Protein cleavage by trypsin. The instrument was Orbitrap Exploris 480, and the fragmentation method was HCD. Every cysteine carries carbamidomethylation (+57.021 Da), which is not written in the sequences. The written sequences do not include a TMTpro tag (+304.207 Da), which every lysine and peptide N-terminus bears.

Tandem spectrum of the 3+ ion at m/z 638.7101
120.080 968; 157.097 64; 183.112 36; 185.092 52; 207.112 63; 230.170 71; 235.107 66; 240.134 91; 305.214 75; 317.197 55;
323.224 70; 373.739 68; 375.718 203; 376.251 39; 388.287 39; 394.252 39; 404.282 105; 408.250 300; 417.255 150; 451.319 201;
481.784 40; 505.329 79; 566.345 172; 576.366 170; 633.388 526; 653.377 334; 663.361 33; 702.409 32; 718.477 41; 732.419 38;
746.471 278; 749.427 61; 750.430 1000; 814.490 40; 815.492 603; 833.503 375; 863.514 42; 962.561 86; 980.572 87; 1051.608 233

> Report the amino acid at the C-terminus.
Lysine, written K.

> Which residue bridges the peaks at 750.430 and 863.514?
Gap: 113.084 | Match: leucine or isoleucine (L/I) | Residue mass: 113.084

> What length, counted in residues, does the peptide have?
Residues: 13.

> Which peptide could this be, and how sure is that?
VTAGISFAIPSDK
Confidence: very strong, 99%

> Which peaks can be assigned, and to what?
750.430 y4+ | 120.080 immonium F | 815.492 b6-H2O+ | 633.388 b4+ | 833.503 b6+ | 653.377 y3+ | 746.471 b5+ | 1051.608 b8+ | 375.718 y4++ | 451.319 y1+ | 566.345 y2+ | 576.366 b3+ | 404.282 b1+ | 980.572 b7+ | 962.561 b7-H2O+ | 505.329 b2+ | 305.214 tag ion | 235.107 int(SF) | 157.097 int(PS-CO) | 207.112 int(SF-CO) | 185.092 int(PS) | 863.514 y5+ | 718.477 a5+ | 732.419 y4-H2O+

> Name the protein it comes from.
Serine protease HTRA1 (HTRA1, Q92743), residues 347 to 359.

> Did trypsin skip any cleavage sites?
Zero.

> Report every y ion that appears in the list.
y1, y2, y3, y4 and y5.